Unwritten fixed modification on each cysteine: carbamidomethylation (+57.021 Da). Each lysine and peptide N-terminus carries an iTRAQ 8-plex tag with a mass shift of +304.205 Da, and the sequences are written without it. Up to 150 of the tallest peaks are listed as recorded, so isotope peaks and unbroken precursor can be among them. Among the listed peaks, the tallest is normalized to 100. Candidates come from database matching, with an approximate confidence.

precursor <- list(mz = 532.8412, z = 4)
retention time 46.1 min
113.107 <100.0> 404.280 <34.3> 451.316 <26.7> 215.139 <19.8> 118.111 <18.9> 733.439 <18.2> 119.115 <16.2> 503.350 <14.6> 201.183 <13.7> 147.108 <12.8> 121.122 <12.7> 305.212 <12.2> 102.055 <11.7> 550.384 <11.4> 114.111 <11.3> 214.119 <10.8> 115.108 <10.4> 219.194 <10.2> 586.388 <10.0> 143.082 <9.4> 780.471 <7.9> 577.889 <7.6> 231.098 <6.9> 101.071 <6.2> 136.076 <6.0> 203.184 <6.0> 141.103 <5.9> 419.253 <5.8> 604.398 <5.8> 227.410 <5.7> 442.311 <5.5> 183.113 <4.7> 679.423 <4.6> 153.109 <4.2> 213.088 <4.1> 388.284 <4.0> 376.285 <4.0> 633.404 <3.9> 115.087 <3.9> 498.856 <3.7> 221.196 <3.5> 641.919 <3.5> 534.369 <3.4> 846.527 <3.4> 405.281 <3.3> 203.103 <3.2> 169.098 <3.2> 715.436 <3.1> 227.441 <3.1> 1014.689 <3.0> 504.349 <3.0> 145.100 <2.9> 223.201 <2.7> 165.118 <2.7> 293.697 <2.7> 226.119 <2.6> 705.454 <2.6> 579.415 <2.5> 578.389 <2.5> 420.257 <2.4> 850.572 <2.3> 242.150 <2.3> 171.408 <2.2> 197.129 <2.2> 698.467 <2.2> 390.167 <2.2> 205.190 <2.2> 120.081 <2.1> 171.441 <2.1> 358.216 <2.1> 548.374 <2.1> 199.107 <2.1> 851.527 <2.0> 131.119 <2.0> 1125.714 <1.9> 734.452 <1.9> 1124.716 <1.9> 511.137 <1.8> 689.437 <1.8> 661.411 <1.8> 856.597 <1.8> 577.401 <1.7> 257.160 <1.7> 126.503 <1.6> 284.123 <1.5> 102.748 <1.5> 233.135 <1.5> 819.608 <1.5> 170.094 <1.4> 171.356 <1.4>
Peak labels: y1 (451.316), y2^2 (442.311), y3^2 (498.856), y5^2 (577.889), y6^2 (641.919), y7^2 (698.467), b1 (404.280), b2 (503.350), b3 (604.398), b4 (733.439), b5 (846.527), y6-NH3^2 (633.404), b3-H2O (586.388), b4-H2O (715.436), a1 (376.285), immonium Q (101.071), immonium E (102.055), whole tag (305.212), tag reporter (113.107), tag reporter (114.111), tag reporter (115.108), tag reporter (118.111), tag reporter (119.115), tag reporter (121.122), b1 13C (405.281), b2 13C (504.349), y5^2 13C (578.389)
Top hit: VVTELQSALKK (firm, 99%)
Formula: C75[13C]21H170N23[15N]3O26; Monoisotopic mass: 2127.3395 Da; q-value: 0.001; Protein match: Lipid-binding serum glycoprotein N-terminal domain-containing protein (A0A452FVB9); Species: Capra hircus; Neutral mass: 2127.336 Da

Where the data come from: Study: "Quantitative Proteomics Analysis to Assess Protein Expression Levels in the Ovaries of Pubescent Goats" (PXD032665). Sampled organism(s): Capra hircus. Sample conditions: strain: Anhui white goat; material: ovary; itraq mix: prepubertal and pubertal ovaries. Proteins were digested with trypsin. MS used: Q Exactive HF.